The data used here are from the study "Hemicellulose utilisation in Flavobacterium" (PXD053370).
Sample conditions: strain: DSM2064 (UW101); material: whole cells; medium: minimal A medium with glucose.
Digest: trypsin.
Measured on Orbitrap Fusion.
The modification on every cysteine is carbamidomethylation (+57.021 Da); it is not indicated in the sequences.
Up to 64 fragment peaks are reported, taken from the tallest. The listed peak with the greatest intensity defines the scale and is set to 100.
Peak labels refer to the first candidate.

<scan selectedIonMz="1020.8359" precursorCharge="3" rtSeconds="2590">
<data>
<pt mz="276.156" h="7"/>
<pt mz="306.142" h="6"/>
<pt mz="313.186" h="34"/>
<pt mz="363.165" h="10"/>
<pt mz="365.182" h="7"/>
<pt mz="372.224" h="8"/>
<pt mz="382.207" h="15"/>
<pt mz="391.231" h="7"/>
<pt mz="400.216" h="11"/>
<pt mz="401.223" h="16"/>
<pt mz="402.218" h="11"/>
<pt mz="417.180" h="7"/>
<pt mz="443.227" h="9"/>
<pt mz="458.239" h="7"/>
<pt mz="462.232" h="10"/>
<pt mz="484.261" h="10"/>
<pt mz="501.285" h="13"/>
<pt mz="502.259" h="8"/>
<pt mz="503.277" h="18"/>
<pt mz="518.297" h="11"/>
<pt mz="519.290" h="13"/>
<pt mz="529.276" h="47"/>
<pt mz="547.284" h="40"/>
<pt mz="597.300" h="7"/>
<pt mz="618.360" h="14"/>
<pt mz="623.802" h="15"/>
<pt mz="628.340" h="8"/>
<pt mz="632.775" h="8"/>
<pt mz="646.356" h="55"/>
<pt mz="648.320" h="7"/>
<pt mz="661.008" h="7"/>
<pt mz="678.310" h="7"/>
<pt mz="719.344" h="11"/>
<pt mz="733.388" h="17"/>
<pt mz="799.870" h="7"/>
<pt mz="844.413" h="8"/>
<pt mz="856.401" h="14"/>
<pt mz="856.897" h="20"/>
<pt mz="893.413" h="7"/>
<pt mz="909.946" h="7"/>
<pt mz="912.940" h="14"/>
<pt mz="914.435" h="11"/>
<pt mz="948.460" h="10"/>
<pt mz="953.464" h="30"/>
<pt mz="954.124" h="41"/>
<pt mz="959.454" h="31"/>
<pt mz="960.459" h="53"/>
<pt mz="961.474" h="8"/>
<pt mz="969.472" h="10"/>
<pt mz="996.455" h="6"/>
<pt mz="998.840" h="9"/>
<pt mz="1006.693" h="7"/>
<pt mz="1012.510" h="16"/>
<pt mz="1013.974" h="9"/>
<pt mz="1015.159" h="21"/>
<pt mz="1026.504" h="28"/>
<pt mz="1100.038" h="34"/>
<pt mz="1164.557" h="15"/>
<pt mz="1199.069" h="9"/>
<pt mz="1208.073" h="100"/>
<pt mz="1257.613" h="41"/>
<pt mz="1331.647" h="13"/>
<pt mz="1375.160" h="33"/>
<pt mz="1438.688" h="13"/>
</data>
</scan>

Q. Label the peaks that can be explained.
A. 276.156: y2, 313.186: b3, 363.165: internal QSF, 372.224: a4, 382.207: b4-18, 400.216: b4, 462.232: internal QSFV, 503.277: y4, 519.290: a5, 529.276: b5-18, 547.284: b5, 618.360: a6, 623.802: y10(2+), 628.340: b6-18, 646.356: b6, 719.344: y6, 733.388: b7, 844.413: b8-18, 856.401: y14(2+), 856.897: y14(2+) 13C, 912.940: y15(2+), 959.454: y24(3+), 969.472: y16(2+), 996.455: y8, 1015.159: parent-17(3+), 1026.504: y17(2+), 1100.038: y18(2+), 1164.557: y19(2+), 1199.069: y20-18(2+), 1208.073: y20(2+), 1257.613: y21(2+), 1438.688: y24(2+)

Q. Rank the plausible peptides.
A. ALQSFVSEFNLINYSTHIYNDTNIEK (confidence 0.99)